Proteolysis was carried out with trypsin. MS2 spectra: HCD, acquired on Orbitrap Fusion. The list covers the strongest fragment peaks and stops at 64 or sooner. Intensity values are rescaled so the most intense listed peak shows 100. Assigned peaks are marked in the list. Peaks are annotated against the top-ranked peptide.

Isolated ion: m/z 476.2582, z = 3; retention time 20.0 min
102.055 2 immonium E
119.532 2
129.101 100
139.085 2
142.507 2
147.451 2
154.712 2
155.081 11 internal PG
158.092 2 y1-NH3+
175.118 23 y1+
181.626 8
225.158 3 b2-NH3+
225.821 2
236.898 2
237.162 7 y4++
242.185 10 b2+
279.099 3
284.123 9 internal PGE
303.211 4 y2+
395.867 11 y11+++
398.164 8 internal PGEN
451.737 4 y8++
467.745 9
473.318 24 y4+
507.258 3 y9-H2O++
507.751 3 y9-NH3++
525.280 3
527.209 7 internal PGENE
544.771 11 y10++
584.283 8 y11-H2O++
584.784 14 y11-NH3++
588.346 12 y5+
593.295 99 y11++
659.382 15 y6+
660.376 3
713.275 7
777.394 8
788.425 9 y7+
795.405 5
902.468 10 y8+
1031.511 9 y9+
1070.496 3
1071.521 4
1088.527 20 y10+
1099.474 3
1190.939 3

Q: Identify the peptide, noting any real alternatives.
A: LKPGENEADGLKR
Match probability: 98%
Could also be: none